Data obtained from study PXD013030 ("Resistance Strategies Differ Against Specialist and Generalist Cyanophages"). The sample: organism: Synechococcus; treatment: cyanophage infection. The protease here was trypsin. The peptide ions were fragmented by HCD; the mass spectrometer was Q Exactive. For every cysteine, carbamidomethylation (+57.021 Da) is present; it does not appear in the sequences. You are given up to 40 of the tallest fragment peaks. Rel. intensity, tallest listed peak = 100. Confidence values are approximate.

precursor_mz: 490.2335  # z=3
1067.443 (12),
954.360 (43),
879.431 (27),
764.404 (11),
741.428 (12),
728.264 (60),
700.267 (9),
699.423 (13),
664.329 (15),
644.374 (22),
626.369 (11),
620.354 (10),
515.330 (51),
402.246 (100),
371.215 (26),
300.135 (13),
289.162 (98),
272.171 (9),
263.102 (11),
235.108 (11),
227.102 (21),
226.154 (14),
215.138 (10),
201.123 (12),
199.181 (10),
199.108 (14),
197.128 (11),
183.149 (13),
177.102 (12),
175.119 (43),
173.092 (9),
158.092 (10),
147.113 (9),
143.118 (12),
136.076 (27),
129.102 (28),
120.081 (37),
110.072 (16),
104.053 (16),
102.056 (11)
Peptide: MSEHN[Deamidated]GAPEILGGR (80%)
Annotation:
175.12  y1
289.16  y3
402.25  y4
515.33  y5
644.37  y6
741.43  y7
371.22  y7^2
728.26  b7
954.36  b9
1067.44  b10
158.09  y1-NH3
700.27  a7
199.11  PE-CO internal
227.10  PE internal
102.06  immonium E
104.05  immonium M
110.07  immonium H